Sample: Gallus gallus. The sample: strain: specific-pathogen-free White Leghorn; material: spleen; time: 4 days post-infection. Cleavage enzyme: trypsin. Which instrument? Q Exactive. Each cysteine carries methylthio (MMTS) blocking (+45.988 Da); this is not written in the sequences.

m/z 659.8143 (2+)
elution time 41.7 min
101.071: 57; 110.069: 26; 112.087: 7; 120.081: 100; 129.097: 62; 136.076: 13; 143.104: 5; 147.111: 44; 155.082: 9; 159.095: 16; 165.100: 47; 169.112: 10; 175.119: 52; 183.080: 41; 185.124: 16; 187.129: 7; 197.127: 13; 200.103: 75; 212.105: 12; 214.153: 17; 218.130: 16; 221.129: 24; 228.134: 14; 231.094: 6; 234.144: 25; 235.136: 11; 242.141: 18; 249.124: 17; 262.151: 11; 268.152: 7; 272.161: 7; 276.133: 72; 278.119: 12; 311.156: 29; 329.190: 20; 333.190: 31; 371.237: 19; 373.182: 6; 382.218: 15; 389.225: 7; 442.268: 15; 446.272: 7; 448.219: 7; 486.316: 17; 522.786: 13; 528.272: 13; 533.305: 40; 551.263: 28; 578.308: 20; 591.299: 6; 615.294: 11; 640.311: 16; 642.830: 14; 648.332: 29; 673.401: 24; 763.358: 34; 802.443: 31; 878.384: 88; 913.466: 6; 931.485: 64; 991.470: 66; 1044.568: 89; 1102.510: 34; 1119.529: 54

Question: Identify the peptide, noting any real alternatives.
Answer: AQQLDDDSLASR
Certainty: almost certain
Other contenders: n/a

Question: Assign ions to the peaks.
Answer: 101.071 [imm Q]; 112.087 [imm R-NH3]; 175.119 [y1]; 200.103 [b2]; 262.151 [y2]; 272.161 [int(SLA)]; 333.190 [y3]; 446.272 [y4]; 533.305 [y5]; 551.263 [y10-H2O^2]; 615.294 [y11-H2O^2]; 648.332 [y6]; 763.358 [y7]; 878.384 [y8]; 991.470 [y9]; 1102.510 [y10-NH3]; 1119.529 [y10]

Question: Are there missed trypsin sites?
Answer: None present.